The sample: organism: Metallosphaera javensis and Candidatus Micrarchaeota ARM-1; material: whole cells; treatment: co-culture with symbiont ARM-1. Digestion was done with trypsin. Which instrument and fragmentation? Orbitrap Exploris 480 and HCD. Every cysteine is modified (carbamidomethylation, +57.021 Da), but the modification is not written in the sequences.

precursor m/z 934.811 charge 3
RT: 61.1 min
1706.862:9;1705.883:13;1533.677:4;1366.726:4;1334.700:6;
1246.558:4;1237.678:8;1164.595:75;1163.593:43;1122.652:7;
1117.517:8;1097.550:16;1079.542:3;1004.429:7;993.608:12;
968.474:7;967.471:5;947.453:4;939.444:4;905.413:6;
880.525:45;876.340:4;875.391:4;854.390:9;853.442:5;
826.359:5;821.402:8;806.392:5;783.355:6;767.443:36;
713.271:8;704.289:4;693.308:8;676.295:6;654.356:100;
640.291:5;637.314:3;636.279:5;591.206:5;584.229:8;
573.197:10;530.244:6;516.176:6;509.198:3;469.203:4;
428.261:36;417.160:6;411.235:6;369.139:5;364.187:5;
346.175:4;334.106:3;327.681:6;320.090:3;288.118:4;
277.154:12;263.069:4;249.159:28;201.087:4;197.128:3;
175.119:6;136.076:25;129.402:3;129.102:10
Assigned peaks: 136.076 is Y immonium | 175.119 is y1 | 201.087 is int AE | 249.159 is a2 | 277.154 is b2 | 288.118 is int SAE | 327.681 is y6²⁺ | 346.175 is b3-H2O | 364.187 is b3 | 411.235 is y4-NH3 | 417.160 is int SAEE | 428.261 is y4 | 469.203 is int PGGQE | 584.229 is int PGGQED | 654.356 is y6 | 693.308 is b6 | 767.443 is y7 | 806.392 is b7 | 853.442 is y16²⁺ | 880.525 is y8 | 905.413 is b16²⁺ | 993.608 is y9 | 1079.542 is b9-H2O | 1097.550 is b9 | 1122.652 is y10 | 1237.678 is y11 | 1366.726 is y12 | 1705.883 is y16
Putative peptide: LYSAEEIKYPGGQEDEILLPEPGVR
Assignment confidence: firm
Close rivals: none
Modified residues: none; Molecular formula: C126H196N30O42; Monoisotopic mass: 2801.4123 Da; Cleavages seen: 14 of 24; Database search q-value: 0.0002; Observed mass: 2801.411 Da; Order taken from the database: L1-Y2, A4-E6, K8-Y9, P10-Q13, P20-E21, P22-V24